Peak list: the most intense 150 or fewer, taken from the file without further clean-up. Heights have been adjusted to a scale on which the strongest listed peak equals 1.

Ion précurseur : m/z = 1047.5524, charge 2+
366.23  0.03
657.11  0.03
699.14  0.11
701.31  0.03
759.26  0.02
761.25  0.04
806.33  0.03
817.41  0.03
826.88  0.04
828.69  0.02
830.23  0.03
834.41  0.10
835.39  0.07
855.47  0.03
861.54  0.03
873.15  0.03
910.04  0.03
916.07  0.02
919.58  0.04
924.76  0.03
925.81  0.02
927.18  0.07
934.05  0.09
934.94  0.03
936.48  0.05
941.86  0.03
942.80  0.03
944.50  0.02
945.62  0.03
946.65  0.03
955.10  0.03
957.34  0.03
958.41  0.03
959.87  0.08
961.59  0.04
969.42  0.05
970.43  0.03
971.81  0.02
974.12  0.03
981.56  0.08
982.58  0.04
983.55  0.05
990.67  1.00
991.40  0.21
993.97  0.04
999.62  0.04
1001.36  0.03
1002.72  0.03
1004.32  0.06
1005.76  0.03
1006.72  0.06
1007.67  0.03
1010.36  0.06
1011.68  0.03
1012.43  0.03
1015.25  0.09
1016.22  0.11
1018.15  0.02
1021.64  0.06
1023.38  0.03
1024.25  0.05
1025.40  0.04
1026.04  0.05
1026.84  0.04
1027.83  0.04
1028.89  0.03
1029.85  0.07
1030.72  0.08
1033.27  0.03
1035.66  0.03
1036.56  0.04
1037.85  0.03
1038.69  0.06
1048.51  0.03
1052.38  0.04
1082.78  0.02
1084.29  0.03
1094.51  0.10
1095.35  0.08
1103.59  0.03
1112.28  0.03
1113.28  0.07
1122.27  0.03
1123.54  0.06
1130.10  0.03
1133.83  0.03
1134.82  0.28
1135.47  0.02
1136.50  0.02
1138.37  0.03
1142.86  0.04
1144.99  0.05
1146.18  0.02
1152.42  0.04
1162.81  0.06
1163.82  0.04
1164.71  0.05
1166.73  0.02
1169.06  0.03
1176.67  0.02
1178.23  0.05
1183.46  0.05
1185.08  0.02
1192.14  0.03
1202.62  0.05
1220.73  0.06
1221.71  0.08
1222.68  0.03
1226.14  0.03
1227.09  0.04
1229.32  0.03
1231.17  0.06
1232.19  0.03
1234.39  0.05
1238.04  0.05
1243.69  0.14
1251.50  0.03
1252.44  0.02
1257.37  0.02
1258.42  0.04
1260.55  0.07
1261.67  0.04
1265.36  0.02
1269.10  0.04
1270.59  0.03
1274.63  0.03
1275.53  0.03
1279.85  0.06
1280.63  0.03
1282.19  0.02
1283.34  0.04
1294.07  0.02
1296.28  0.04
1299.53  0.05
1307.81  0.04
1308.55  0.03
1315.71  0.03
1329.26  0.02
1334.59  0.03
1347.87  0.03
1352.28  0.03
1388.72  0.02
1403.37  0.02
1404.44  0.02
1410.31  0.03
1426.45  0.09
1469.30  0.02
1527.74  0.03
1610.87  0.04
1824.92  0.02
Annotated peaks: no ion series assigned
Peptide matches: unknown
Measured neutral mass: 2093.090 Da

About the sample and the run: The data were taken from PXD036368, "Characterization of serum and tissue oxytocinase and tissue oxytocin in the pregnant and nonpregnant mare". Material from Equus caballus was analysed. Protein digestion was performed with trypsin. Instrument for these spectra: Orbitrap Fusion. The fragment scans are low resolution (about ±0.5 m/z).